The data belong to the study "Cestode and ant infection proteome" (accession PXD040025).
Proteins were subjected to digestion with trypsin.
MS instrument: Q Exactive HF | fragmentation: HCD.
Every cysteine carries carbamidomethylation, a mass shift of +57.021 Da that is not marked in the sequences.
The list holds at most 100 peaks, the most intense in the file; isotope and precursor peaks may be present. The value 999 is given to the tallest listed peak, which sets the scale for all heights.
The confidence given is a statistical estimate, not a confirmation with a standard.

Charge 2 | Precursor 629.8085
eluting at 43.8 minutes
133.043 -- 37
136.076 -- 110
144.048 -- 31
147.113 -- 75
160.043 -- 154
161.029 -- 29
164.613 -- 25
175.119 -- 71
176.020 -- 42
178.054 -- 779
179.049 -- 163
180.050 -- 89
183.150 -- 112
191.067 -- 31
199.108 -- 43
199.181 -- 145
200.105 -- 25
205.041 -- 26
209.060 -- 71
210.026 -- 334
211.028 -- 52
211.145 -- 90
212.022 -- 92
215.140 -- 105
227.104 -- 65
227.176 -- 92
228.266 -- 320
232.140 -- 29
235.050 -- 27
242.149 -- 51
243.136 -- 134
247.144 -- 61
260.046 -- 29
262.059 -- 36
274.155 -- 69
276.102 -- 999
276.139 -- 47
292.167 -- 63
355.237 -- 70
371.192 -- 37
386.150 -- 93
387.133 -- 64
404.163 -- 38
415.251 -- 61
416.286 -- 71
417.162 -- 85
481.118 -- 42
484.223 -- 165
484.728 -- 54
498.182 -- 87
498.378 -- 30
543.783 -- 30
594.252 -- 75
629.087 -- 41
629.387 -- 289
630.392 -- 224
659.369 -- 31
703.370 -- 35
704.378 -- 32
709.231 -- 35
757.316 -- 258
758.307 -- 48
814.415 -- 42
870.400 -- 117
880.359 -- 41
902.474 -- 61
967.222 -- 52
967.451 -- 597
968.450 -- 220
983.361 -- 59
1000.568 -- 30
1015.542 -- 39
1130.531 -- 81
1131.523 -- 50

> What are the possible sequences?
- KYPLYCQMR - 0.99

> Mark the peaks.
{"175.119": "y1", "594.252": "y4", "757.316": "y5", "870.400": "y6", "967.451": "y7", "292.167": "b2", "274.155": "b2-18", "133.043": "imm C(cam)", "136.076": "imm Y", "968.450": "y7 isotope"}

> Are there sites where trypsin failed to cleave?
The chain stayed uncut after K1, which makes 1.

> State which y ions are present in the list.
y1, y4, y5, y6 and y7.